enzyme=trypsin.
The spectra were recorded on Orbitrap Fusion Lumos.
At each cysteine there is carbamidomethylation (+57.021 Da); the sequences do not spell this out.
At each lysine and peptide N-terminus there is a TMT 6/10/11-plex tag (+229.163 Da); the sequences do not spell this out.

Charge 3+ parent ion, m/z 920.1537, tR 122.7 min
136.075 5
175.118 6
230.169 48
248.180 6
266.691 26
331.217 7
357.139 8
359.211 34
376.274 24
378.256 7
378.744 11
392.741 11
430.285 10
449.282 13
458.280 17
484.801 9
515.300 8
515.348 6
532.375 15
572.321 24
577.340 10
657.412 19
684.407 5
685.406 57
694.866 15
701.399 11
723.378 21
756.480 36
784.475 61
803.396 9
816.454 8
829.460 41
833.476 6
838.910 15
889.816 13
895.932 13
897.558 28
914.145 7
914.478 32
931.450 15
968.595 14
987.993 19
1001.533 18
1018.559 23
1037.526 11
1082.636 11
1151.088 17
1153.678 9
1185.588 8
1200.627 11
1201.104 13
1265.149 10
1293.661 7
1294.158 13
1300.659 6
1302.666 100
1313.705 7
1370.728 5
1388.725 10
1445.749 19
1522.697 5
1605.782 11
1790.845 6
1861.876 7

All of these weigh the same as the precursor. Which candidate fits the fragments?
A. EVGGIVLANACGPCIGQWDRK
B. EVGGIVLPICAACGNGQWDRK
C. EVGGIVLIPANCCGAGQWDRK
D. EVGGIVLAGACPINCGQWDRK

(A)

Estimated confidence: secure
Marked peaks: [(230.17, "whole tag"), (266.69, "y2++"), (331.22, "a1"), (359.21, "b1"), (376.27, "y1"), (430.29, "a2"), (458.28, "b2"), (515.30, "b3"), (515.35, "y2-NH3"), (532.38, "y2"), (572.32, "b4"), (657.41, "a5"), (685.41, "b5"), (694.87, "y9++"), (723.38, "y10++"), (756.48, "a6"), (784.48, "b6"), (803.40, "y11++"), (816.45, "y4-NH3"), (833.48, "y4"), (838.91, "y12++"), (895.93, "y13++"), (897.56, "b7"), (914.15, "precursor-H2O+++"), (914.48, "precursor-NH3+++"), (931.45, "y14++"), (968.60, "b8"), (987.99, "y15++"), (1001.53, "y6-NH3"), (1018.56, "y6"), (1037.53, "y16++"), (1082.64, "b9"), (1151.09, "y19++"), (1153.68, "b10"), (1200.63, "y20++"), (1313.71, "b11"), (1370.73, "b12"), (1388.73, "y9"), (1445.75, "y10"), (1605.78, "y11"), (1790.85, "y13")]